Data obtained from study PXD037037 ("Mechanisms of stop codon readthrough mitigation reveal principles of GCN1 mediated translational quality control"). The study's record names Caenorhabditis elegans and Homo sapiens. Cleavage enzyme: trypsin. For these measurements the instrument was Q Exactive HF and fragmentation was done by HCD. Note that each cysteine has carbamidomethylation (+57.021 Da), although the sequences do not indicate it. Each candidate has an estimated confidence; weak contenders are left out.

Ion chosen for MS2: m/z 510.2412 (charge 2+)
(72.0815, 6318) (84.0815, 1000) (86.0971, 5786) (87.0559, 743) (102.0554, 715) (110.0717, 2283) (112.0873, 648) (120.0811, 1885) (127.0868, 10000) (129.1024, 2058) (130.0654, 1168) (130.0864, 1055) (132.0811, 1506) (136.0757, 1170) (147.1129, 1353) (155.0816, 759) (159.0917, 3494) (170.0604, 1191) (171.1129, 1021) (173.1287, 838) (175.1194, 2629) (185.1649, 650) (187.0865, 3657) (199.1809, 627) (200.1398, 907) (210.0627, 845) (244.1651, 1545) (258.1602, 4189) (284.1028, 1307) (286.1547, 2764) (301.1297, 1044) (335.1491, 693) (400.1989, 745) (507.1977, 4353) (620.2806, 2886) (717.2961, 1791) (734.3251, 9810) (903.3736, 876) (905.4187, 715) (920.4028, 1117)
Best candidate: VWNLGN(deam)CR
Assignment confidence: high
Other possibilities: nothing close
Elemental formula: C43H66N14O13S; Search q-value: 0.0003; Protein: Small ribosomal subunit protein RACK1 (rack-1, Q21215); Location: 182-189; Protein's organism: Caenorhabditis elegans; Neutral mass: 1018.468 Da; Residues the ladder does not order: G5-N6
Identified fragments: 175.1194 -> y1; 335.1491 -> y2; 507.1977 -> y4; 620.2806 -> y5; 734.3251 -> y6; 920.4028 -> y7; 286.1547 -> b2; 400.1989 -> b3; 717.2961 -> y6-NH3; 903.3736 -> y7-NH3; 258.1602 -> a2; 171.1129 -> int(LG); 301.1297 -> int(WN); 72.0815 -> immonium V; 86.0971 -> immonium L/I; 87.0559 -> immonium N; 112.0873 -> immonium R-NH3; 159.0917 -> immonium W